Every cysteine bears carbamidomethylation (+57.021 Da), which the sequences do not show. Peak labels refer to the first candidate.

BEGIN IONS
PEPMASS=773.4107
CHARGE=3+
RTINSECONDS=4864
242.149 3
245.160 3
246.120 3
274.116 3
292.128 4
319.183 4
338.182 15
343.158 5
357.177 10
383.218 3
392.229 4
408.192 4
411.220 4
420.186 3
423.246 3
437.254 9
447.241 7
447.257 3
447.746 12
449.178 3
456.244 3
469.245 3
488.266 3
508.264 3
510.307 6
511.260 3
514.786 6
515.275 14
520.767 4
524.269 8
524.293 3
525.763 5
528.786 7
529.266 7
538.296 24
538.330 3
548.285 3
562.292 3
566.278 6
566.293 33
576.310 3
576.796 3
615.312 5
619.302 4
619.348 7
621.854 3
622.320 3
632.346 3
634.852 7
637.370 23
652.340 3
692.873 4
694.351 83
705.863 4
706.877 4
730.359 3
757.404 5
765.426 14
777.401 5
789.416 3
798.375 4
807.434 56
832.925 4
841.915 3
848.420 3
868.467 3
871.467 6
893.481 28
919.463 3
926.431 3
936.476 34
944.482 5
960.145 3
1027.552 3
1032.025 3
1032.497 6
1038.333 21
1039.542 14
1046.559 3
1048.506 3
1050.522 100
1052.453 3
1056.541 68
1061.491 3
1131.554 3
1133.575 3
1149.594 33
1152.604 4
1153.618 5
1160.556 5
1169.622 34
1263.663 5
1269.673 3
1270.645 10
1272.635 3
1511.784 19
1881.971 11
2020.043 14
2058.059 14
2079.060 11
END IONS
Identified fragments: 242.15: b2, 292.13: QY internal, 338.18: y2, 357.18: NEI internal, 420.19: QQY internal, 437.25: y3, 456.24: LVNE internal, 525.76: y8++, 538.30: b6, 548.29: y4-H2O, 566.29: y4, 637.37: b7, 694.35: y5, 765.43: b8, 777.40: y12++, 789.42: y6-H2O, 807.43: y6, 832.93: y13-NH3++, 893.48: b9, 936.48: y7, 1050.52: y8, 1056.54: b10, 1149.59: y9, 1152.60: b11-NH3, 1169.62: b11, 1511.78: b14, 1881.97: b17, 2020.04: y17
Plausible peptides: {"IQGPAAVQQYLVNEIQEVYR": "99%"}
PTMs: none | Calculated mass: 2317.2066 Da | Precursor error: +1.6 ppm | Cleavages seen: 15 of 19 | Protein: DNA-directed RNA polymerase subunit beta' (rpoC, A5FIJ4) | Position in protein: 1229-1248 | Taxon: Flavobacterium johnsoniae | Measured neutral mass: 2317.210 Da

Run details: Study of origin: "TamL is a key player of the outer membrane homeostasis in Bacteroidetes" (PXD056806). Material from Flavobacterium johnsoniae was analysed. Sample details: medium: CYE medium. Digestion enzyme: trypsin. Analysis was carried out on timsTOF Pro.